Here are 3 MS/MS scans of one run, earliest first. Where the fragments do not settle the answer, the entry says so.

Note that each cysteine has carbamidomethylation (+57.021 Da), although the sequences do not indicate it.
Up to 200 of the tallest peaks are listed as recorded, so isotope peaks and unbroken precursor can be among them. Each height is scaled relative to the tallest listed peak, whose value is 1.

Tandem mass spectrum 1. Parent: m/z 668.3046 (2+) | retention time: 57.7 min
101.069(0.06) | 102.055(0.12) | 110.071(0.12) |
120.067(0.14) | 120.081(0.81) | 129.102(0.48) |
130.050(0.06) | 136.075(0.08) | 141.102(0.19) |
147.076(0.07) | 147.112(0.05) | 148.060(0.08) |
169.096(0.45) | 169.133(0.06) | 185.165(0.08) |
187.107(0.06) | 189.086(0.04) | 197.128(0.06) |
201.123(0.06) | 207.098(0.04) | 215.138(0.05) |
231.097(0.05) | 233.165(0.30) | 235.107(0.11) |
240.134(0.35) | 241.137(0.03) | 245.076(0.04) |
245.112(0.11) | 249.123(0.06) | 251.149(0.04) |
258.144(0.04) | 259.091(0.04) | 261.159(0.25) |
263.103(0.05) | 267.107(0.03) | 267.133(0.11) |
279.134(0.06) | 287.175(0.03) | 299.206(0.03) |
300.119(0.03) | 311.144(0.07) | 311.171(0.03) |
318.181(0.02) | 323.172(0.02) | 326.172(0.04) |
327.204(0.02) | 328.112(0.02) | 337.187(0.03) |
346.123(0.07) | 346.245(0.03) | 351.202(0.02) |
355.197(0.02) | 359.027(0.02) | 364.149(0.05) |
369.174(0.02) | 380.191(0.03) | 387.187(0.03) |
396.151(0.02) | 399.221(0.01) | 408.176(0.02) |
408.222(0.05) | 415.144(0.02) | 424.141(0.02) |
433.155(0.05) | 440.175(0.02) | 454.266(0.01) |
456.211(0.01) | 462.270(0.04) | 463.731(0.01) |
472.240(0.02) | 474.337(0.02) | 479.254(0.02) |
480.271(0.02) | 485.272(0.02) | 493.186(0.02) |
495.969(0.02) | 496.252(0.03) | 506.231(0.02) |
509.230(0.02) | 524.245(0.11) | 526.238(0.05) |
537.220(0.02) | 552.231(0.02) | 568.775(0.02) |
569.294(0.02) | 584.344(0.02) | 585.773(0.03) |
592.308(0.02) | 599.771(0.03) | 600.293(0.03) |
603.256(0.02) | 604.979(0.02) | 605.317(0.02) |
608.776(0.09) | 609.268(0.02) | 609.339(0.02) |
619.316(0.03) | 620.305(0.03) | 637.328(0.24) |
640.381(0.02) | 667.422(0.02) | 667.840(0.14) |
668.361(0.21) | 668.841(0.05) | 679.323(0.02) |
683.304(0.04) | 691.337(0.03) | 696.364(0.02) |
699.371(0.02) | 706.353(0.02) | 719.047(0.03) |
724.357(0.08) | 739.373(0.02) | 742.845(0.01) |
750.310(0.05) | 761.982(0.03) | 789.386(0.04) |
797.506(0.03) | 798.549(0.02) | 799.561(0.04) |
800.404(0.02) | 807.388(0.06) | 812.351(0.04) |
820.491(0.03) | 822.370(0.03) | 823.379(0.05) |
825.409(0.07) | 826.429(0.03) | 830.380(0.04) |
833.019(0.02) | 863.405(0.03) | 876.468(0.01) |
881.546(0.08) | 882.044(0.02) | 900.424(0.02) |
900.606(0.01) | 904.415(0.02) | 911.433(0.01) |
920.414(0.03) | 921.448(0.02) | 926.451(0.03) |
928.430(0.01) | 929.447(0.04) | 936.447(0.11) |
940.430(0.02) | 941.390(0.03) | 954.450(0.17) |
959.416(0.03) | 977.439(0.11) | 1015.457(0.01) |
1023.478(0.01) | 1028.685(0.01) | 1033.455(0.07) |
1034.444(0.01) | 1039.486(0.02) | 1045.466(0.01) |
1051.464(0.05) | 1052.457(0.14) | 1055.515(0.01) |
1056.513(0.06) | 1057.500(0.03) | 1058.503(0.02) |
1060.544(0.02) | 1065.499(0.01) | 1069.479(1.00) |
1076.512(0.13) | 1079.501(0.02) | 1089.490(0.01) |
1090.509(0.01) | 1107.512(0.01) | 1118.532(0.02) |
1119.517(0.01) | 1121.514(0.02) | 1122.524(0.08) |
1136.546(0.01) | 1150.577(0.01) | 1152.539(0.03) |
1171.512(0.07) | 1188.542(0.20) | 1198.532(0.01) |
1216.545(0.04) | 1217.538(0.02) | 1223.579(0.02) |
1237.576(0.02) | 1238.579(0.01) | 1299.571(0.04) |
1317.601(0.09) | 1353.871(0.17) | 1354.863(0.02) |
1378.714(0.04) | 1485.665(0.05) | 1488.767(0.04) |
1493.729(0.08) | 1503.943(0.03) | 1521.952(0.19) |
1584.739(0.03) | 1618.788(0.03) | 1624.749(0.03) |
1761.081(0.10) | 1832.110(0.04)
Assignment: KEEHLSTEDFT
Match probability: 0.99
Modified residues: none | Formula: C57H86N14O23 | Calculated monoisotopic mass: 1334.5990 Da | Protein match: Villin-1 (Vil1, Q62468) | Protein's organism: Mus musculus
Fragment matches: 102.055 [y1-H2O], 110.071 [immonium H], 120.067 [y1], 120.081 [immonium F], 189.086 [internal-ST], 201.123 [internal-LS], 231.097 [internal-TE], 235.107 [internal-DF-CO], 240.134 [b2-H2O], 241.137 [b2-H2O isotope], 245.076 [internal-ED], 249.123 [y2-H2O], 251.149 [internal-HL], 258.144 [b2], 259.091 [internal-EE], 263.103 [internal-DF], 267.107 [internal-EH], 267.133 [y2], 328.112 [internal-TED-H2O], 346.123 [internal-TED], 364.149 [y3-H2O], 369.174 [b3-H2O], 380.191 [internal-EHL], 387.187 [b3], 396.151 [internal-EEH], 433.155 [internal-STED], 496.252 [a4], 506.231 [b4-H2O], 524.245 [b4], 526.238 [b9-H2O^2], 599.771 [b10-H2O^2], 608.776 [b10^2], 619.316 [b5-H2O], 620.305 [b5-NH3], 637.328 [b5], 696.364 [a6], 706.353 [b6-H2O], 724.357 [b6], 825.409 [b7], 926.451 [a8], 936.447 [b8-H2O], 954.450 [b8], 1051.464 [b9-H2O], 1052.457 [b9-NH3], 1069.479 [b9], 1198.532 [b10-H2O], 1216.545 [b10], 1217.538 [b10 isotope]

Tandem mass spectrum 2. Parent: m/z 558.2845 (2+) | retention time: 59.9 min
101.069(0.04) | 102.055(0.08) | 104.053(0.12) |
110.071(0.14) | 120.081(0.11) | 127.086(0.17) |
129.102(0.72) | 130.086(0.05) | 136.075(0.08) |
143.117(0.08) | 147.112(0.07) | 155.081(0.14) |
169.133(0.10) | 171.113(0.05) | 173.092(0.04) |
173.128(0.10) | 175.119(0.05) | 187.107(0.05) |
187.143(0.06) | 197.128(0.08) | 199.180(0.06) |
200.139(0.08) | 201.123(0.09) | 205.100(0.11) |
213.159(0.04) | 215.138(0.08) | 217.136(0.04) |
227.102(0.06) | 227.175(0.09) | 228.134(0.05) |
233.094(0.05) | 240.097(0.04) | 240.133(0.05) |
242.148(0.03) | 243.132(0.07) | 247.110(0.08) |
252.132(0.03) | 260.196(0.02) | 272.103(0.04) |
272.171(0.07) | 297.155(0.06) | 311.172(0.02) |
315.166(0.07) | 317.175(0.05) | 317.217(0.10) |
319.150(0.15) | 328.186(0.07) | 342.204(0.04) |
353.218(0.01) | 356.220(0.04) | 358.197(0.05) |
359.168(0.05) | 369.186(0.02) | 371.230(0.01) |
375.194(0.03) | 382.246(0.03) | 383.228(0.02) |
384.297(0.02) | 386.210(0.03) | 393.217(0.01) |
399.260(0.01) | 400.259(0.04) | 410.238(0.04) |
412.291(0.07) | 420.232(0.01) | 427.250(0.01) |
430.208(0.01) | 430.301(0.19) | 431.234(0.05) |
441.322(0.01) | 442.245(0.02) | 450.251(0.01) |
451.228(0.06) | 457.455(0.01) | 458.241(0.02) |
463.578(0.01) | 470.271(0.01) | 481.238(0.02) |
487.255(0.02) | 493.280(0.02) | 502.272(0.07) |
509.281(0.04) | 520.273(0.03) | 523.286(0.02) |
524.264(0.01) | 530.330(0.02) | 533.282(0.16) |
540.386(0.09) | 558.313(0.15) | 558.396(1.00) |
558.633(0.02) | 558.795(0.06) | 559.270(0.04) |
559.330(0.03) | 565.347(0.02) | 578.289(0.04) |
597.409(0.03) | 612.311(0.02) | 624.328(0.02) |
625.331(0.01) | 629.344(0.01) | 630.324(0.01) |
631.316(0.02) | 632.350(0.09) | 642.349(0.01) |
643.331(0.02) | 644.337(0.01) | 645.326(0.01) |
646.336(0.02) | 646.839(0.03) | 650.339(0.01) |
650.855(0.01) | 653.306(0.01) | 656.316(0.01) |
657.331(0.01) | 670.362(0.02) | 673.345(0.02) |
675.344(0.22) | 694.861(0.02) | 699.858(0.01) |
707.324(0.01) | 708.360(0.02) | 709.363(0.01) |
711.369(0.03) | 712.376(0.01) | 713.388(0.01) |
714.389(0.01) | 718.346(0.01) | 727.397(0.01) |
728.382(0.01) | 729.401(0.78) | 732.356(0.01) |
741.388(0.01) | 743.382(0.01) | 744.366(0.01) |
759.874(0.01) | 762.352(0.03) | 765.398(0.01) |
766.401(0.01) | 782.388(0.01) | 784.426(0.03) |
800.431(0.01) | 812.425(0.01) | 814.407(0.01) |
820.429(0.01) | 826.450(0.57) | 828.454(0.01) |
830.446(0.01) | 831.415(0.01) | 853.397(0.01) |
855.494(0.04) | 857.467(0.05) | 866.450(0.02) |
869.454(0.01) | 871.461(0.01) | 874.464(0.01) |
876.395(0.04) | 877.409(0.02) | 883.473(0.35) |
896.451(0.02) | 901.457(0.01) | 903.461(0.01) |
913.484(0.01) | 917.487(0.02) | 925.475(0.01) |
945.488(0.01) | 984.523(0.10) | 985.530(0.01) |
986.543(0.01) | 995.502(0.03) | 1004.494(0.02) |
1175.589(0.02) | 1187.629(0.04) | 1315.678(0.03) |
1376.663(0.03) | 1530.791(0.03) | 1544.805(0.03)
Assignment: MTGPPVFNPR
Match probability: 0.99
Modified residues: none | Formula: C50H78N14O13S | Calculated monoisotopic mass: 1114.5593 Da | Protein match: Galectin-4 (Lgals4, Q8K419) | Protein's organism: Mus musculus
Fragment matches: 104.053 [immonium M], 120.081 [immonium F], 175.119 [y1], 205.100 [a2], 233.094 [b2], 252.132 [internal-GPP], 272.103 [b3-H2O], 272.171 [y2], 359.168 [internal-FNP], 369.186 [y3-NH3], 386.210 [y3], 442.245 [y8^2], 458.241 [internal-PVFN], 533.282 [y4], 632.350 [y5], 729.401 [y6], 826.450 [y7], 866.450 [y8-NH3], 883.473 [y8], 984.523 [y9], 985.530 [y9 isotope]

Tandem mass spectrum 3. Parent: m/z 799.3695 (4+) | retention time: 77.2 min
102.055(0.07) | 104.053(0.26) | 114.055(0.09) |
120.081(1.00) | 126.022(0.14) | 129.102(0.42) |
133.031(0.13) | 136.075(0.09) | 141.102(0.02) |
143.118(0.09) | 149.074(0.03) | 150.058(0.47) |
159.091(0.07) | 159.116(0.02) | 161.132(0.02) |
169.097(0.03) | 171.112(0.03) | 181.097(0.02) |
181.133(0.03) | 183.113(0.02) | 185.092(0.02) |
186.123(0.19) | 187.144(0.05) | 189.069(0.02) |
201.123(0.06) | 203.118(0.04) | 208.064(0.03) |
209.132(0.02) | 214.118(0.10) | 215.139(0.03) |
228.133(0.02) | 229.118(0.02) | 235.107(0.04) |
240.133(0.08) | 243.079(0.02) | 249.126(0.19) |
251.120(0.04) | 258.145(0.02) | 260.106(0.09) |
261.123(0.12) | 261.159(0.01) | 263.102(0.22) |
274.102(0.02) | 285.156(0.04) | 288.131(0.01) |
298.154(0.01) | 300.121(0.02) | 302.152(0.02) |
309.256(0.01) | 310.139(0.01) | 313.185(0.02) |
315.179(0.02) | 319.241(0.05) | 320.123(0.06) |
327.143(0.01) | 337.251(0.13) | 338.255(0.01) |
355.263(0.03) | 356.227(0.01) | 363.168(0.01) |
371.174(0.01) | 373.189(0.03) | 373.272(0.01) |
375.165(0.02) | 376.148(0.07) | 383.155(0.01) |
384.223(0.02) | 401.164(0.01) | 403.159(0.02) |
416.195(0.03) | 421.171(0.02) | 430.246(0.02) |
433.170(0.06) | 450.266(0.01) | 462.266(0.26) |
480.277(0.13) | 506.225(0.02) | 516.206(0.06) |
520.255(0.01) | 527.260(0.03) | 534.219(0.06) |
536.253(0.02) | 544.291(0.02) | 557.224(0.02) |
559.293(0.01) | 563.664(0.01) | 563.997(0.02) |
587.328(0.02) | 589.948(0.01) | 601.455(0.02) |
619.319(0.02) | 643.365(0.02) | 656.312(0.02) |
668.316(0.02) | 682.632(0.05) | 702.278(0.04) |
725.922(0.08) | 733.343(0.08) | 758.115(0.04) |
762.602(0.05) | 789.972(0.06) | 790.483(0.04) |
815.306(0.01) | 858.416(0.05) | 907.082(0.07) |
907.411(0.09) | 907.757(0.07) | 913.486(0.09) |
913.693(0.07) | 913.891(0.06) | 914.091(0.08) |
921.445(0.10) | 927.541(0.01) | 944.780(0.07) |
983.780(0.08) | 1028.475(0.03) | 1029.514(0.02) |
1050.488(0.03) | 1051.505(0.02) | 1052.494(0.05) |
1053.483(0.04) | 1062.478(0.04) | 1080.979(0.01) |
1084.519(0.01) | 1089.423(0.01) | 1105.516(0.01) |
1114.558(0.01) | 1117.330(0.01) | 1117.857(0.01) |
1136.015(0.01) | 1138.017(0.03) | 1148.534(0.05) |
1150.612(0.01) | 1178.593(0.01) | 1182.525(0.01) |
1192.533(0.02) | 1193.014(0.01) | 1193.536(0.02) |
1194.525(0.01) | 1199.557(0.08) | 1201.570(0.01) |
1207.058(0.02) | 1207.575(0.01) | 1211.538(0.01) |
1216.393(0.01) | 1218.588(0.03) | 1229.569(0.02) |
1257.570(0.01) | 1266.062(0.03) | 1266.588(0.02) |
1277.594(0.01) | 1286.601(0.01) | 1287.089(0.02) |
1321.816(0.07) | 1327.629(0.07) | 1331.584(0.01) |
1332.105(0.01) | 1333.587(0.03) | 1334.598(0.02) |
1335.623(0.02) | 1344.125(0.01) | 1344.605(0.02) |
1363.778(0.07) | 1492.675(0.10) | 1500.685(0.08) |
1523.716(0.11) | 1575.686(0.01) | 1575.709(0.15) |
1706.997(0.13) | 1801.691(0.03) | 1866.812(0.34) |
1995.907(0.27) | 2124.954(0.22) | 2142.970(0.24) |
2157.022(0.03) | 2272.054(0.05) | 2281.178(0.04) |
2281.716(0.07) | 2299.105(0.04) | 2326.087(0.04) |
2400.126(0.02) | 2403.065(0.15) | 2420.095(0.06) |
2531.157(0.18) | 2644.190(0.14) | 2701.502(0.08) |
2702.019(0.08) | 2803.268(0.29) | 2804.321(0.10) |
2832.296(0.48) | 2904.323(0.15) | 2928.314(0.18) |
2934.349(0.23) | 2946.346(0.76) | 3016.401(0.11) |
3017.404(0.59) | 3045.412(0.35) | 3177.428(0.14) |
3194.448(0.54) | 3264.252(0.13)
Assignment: unassigned

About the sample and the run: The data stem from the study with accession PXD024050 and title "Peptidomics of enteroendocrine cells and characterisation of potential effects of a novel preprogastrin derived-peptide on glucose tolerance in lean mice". Species sampled: Mus musculus. Protease: none. Spectra from Q Exactive.